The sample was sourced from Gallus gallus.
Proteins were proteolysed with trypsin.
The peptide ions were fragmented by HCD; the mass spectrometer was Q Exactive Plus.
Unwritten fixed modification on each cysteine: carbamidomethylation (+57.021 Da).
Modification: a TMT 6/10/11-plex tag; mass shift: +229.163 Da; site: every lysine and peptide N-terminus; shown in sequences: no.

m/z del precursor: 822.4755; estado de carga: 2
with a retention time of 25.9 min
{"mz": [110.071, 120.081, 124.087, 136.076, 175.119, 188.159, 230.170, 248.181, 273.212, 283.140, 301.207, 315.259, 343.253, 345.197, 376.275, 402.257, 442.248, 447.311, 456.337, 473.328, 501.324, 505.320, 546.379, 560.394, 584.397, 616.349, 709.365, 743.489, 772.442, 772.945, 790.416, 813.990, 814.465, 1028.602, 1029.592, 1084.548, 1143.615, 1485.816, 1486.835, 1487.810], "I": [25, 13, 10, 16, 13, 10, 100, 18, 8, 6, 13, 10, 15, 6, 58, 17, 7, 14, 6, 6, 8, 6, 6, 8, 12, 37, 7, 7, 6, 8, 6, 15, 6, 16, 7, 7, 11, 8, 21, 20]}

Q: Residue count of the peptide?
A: 11 residues in total.

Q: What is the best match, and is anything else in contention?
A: ATVN[Deamidated]TFGYIAK, probability 0.99

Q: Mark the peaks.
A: 376.275 (y1), 447.311 (y2), 560.394 (y3), 1028.602 (y7), 1143.615 (y8), 301.207 (b1), 402.257 (b2), 501.324 (b3), 616.349 (b4), 1084.548 (b8), 273.212 (a1), 473.328 (a3), 120.081 (immonium F), 136.076 (immonium Y), 230.170 (cleaved tag)

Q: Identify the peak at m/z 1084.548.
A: The ion b8 gives the peak at m/z 1084.548; it corresponds to the first 8 residues (ATVNTFGY), charge 1+.

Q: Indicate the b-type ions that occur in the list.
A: b1, b2, b3, b4 and b8.